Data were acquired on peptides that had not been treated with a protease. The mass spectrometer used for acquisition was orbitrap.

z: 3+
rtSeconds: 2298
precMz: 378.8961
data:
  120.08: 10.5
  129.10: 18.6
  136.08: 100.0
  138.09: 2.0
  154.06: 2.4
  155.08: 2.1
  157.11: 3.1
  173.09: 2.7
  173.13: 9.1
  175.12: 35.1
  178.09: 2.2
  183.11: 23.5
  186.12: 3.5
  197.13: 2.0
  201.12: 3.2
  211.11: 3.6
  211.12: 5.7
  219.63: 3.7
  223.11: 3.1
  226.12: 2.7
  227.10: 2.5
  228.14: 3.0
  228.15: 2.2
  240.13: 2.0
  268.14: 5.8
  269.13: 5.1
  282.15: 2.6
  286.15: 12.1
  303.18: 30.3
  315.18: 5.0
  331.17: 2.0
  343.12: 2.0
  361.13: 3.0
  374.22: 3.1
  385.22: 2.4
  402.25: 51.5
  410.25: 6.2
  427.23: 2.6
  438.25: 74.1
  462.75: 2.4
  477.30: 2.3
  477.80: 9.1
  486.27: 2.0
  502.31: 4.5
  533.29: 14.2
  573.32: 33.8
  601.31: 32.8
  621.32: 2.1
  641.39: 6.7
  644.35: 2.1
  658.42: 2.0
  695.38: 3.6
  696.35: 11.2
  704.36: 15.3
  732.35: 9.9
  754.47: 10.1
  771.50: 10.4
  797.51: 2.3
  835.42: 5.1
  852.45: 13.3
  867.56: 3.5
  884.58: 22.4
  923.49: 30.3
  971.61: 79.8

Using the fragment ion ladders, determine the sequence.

Charge 3+ and m/z 378.8961 put the neutral mass of the precursor at 1133.666 Da.

The y ladder begins at 19.018 (water plus a proton) and is read from the C-terminus:
y1 175.12: +156.10 = R
y2 303.18: +128.06 = Q
y3 374.22: +71.04 = A
y4 502.31: +128.09 = K
y5 658.42: +156.11 = R
y6 771.50: +113.08 = L/I
y7 884.58: +113.08 = L/I
y8 971.61: +87.03 = S
Last y ion to whole peptide (MH+): 163.06 = Y

Record: peptide YSLLRKAQR, matched; mass 1133.667 Da, calculated. Note that the steps do not separate L from I.

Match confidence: high
Ion assignments:
175.12 → y1+ +R
303.18 → y2+ +Q
374.22 → y3+ +A
502.31 → y4+ +K
658.42 → y5+ +R
771.50 → y6+ +L
884.58 → y7+ +L
971.61 → y8+ +S
157.11 → y1-H2O+
286.15 → y2-NH3+
641.39 → y5-NH3+
754.47 → y6-NH3+
867.56 → y7-NH3+
477.30 → y8-H2O++
477.80 → y8-NH3++
223.11 → a2+
173.13 → internal SL-CO
183.11 → internal SL-H2O
201.12 → internal SL
136.08 → immonium Y